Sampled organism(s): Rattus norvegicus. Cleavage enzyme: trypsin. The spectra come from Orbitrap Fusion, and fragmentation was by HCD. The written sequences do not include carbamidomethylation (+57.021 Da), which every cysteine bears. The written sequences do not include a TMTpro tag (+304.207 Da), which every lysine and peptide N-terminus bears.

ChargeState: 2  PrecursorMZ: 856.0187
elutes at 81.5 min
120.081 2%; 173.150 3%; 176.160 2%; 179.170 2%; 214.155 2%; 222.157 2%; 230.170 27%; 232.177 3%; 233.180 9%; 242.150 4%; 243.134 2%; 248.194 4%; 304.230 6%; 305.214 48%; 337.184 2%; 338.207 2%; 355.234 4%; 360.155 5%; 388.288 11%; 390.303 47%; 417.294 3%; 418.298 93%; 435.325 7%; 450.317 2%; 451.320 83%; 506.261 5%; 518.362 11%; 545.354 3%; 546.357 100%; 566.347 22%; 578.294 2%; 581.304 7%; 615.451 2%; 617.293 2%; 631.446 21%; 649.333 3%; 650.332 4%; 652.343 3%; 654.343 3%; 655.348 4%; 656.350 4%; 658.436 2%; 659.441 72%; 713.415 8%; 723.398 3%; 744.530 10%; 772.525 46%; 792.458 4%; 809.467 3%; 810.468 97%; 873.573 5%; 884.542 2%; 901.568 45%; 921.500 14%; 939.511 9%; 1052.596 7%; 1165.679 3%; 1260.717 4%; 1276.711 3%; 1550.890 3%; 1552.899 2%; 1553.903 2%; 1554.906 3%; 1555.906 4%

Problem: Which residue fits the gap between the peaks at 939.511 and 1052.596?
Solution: A gap of 113.085 fits leucine or isoleucine (L/I), residue mass 113.084.

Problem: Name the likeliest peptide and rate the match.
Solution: LQLLEPFDK (prob. 99%)

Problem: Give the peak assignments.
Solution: 451.32 -> y1, 566.35 -> y2, 713.42 -> y3, 810.47 -> y4, 939.51 -> y5, 1052.60 -> y6, 1165.68 -> y7, 418.30 -> b1, 546.36 -> b2, 659.44 -> b3, 772.53 -> b4, 901.57 -> b5, 1260.72 -> b8, 792.46 -> y4-H2O, 921.50 -> y5-H2O, 1276.71 -> y8-NH3, 884.54 -> b5-NH3, 390.30 -> a1, 518.36 -> a2, 631.45 -> a3, 744.53 -> a4, 873.57 -> a5, 214.16 -> int QL-CO, 242.15 -> int QL, 243.13 -> int LE, 355.23 -> int QLL, 360.16 -> int PFD, 120.08 -> imm F, 305.21 -> cleaved tag